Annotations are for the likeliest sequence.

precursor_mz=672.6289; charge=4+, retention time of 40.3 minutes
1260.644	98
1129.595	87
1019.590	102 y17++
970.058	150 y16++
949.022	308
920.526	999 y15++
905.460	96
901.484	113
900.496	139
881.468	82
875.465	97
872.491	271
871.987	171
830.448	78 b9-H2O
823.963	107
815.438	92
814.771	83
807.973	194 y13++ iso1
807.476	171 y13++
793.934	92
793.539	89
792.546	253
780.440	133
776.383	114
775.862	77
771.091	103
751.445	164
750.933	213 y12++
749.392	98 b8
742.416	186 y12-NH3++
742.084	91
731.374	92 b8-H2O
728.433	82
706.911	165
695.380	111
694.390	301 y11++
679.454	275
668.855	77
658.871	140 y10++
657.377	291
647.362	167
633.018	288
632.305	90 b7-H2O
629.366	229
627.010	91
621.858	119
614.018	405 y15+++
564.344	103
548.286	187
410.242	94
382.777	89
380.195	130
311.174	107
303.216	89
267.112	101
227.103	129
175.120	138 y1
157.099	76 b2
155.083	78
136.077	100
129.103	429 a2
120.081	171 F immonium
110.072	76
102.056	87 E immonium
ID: VGSATSFVVPELLALEPKRFEELR
How sure: 90%
Modified residues: none | Error: +6.4 ppm | Explained intensity: 41% | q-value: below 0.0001 | Protein match: Oligopeptidase F (DEACI_1797, A0A8S0WN92) | Residues: 106-129 | Taxon: Acididesulfobacillus acetoxydans | Residues the ladder does not order: V1-G2, S3-F7, P10-E11, L15-L23
Probable second peptide in the scan: IGKLPIGIPGGVVVKMEGNTVTVQGPK (4+, m/z 672.90): y6 629.366, b7 679.454, y7 728.433, y11 1129.595

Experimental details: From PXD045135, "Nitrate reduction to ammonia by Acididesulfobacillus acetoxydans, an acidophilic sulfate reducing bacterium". Taxon: Acididesulfobacillus acetoxydans. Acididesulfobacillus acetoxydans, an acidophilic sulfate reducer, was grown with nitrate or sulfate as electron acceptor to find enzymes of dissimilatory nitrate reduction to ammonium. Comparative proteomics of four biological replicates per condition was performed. Recorded for this sample: strain: DSM 29876; material: cells; medium: anoxic basal medium with glycerol and yeast extract; time: mid-exponential phase; treatment: sulfate as electron acceptor (20 mM sulfate). The sample was digested using trypsin. Mass spectrometer Orbitrap Exploris 480, fragmentation HCD.